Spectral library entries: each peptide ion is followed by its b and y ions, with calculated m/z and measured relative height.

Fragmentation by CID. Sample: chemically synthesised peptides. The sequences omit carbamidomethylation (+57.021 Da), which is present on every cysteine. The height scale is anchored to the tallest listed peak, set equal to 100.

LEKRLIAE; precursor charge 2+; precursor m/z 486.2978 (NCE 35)
- 148.060; 7 (y1)
- 219.098; 19 (y2)
- 243.134; 13 (b2)
- 301.187; 2 (y5++)
- 332.182; 1 (y3)
- 365.235; 100 (y6++)
- 371.229; 1 (b3)
- 377.253; 12 (b6++)
- 412.771; 32 (b7++)
- 429.756; 19 (y7++)
- 445.266; 2 (y4)
- 527.330; 4 (b4)
- 601.367; 11 (y5)
- 640.414; 10 (b5)
- 729.462; 35 (y6)
- 753.498; 35 (b6)
- 824.535; 11 (b7)
- 858.504; 4 (y7)

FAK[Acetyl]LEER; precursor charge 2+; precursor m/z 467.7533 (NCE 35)
- 175.119; 7 (y1)
- 219.113; 22 (b2)
- 304.162; 33 (y2)
- 358.701; 60 (y5++)
- 389.218; 90 (b3)
- 394.219; 17 (y6++)
- 433.204; 41 (y3)
- 502.302; 14 (b4)
- 546.288; 100 (y4)
- 631.345; 14 (b5)
- 716.394; 85 (y5)
- 760.388; 5 (b6)
- 787.431; 21 (y6)

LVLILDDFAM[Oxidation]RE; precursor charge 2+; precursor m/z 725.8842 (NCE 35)
- 213.160; 7 (b2)
- 304.162; 10 (y2)
- 326.244; 32 (b3)
- 439.328; 34 (b4)
- 451.197; 20 (y3)
- 506.724; 4 (y8++)
- 522.234; 23 (y4)
- 552.412; 22 (b5)
- 563.266; 5 (y9++)
- 619.808; 49 (y10++)
- 652.358; 63 (b11++)
- 667.439; 13 (b6)
- 669.302; 21 (y5)
- 782.466; 9 (b7)
- 784.329; 33 (y6)
- 899.356; 95 (y7)
- 929.534; 10 (b8)
- 1000.571; 12 (b9)
- 1012.440; 100 (y8)
- 1125.525; 35 (y9)
- 1147.607; 12 (b10)
- 1238.609; 23 (y10)

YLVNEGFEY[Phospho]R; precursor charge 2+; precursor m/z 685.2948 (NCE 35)
- 277.155; 39 (b2)
- 376.223; 13 (b3)
- 418.149; 19 (y2)
- 440.665; 1 (y6++)
- 490.266; 11 (b4)
- 497.687; 7 (y7++)
- 547.191; 68 (y3)
- 603.763; 8 (y9++)
- 619.309; 28 (b5)
- 676.330; 100 (b6)
- 694.260; 17 (y4)
- 751.281; 92 (y5)
- 823.398; 4 (b7)
- 880.324; 25 (y6)
- 952.441; 5 (b8)
- 994.367; 98 (y7)
- 1093.435; 56 (y8)
- 1195.471; 4 (b9)
- 1206.519; 2 (y9)

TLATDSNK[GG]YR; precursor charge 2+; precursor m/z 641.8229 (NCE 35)
- 215.139; 15 (b2)
- 286.176; 9 (b3)
- 338.182; 18 (y2)
- 387.224; 6 (b4)
- 391.201; 1 (y5++)
- 448.715; 7 (y6++)
- 499.239; 14 (y7++)
- 502.251; 8 (b5)
- 534.757; 100 (y8++)
- 580.320; 10 (y3)
- 589.283; 2 (b6)
- 591.299; 7 (y9++)
- 694.363; 13 (y4)
- 703.326; 2 (b7)
- 781.395; 31 (y5)
- 896.422; 34 (y6)
- 945.464; 8 (b8)
- 997.470; 37 (y7)
- 1068.507; 41 (y8)
- 1108.527; 5 (b9)